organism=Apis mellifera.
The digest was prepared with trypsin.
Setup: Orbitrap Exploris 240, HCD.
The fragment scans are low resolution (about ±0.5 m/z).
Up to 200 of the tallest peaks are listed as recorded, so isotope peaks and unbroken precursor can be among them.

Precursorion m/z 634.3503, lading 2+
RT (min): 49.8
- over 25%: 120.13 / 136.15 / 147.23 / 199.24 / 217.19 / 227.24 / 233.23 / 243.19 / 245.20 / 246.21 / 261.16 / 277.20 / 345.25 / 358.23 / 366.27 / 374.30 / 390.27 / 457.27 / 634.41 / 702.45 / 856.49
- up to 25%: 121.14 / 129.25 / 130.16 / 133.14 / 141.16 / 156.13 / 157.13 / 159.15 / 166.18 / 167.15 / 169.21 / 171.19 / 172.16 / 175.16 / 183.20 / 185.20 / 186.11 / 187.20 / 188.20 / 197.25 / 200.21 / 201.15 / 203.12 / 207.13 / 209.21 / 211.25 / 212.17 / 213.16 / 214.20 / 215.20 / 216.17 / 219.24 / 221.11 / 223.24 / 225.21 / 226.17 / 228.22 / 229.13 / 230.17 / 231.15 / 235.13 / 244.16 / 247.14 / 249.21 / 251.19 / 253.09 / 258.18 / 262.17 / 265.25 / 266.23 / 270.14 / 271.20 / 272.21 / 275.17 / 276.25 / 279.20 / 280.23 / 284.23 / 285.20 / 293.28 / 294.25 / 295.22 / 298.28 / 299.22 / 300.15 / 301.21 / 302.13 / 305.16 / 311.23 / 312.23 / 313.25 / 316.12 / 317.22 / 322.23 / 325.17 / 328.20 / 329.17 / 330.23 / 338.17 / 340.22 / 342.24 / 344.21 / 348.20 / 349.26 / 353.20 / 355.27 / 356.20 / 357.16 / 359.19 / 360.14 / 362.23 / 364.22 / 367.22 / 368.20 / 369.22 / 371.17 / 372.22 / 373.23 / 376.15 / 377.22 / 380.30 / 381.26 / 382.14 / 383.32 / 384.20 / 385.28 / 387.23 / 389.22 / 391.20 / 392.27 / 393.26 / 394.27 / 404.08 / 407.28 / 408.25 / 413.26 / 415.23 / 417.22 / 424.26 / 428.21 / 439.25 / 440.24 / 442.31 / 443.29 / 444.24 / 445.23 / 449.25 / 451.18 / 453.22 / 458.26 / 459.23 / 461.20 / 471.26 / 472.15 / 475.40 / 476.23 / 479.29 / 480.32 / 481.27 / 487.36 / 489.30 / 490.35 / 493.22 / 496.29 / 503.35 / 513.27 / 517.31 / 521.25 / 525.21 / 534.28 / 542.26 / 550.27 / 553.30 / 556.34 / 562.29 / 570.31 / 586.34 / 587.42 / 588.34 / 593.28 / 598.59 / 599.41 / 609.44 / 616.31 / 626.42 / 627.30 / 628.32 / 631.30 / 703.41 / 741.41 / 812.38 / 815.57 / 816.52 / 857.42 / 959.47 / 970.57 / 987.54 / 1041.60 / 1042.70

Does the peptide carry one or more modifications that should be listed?
No modifications to list.

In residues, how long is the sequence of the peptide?
The peptide is 11 residues long.

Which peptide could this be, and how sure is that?
LLADDIFSFVK
Conf.: 99%

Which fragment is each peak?
Imm-F at 120.13, y1 at 147.23, a2 at 199.24, b2-H2O at 209.21, b2 at 227.24, b3 at 298.28, b4 at 413.26, y4 at 480.32, y4 13C at 481.27, y5-H2O at 609.44, y5 at 627.30, y8 at 970.57, y9 at 1041.60, y9 13C at 1042.70

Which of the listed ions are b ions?
b2, b3 and b4.

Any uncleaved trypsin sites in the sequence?
None were missed.